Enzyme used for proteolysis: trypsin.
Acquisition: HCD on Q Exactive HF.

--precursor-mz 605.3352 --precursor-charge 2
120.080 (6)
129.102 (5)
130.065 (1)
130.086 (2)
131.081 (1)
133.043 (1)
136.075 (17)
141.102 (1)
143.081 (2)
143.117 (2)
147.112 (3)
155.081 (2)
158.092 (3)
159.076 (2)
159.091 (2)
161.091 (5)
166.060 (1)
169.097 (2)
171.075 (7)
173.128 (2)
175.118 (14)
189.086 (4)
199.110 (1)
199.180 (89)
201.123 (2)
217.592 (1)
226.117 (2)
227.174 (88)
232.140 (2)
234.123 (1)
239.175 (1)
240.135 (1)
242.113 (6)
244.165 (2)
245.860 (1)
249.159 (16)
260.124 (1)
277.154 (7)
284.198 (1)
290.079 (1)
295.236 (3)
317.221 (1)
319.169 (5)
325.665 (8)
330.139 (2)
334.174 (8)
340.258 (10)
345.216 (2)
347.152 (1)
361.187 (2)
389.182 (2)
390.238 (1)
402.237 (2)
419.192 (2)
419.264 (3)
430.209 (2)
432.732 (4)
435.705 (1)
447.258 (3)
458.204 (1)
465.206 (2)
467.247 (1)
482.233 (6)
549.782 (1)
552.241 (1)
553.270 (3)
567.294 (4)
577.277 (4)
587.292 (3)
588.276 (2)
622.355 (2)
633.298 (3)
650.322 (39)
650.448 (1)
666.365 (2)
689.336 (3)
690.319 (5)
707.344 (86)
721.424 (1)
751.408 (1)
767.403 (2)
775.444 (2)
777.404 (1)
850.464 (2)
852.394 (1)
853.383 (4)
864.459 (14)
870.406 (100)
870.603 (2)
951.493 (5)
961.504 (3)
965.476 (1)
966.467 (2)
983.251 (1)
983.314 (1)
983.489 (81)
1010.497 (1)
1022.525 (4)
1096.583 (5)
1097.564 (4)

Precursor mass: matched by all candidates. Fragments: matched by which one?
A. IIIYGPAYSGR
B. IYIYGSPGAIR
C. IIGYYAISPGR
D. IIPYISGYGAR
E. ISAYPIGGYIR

IIIYGPAYSGR, candidate A.

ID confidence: very high, 99%
Fragment matches: y1 at 175.118, y2 at 232.140, y3 at 319.169, y4 at 482.233, y5 at 553.270, y6 at 650.322, y6++ at 325.665, y7 at 707.344, y8 at 870.406, y8++ at 435.705, y9 at 983.489, y10 at 1096.583, b2 at 227.174, b3 at 340.258, y1-NH3 at 158.092, y4-NH3 at 465.206, y6-NH3 at 633.298, y7-H2O at 689.336, y7-NH3 at 690.319, y8-H2O at 852.394, y8-NH3 at 853.383, y9-H2O at 965.476, y9-NH3 at 966.467, a2 at 199.180, internal-PA-CO at 141.102, internal-GP at 155.081, internal-PA at 169.097, internal-GPA at 226.117, internal-IY-CO at 249.159, internal-IY at 277.154, internal-IYG at 334.174, internal-YGPA at 389.182, internal-IIY at 390.238, internal-PAYS at 419.192, internal-IIYG at 447.258, imm Y at 136.075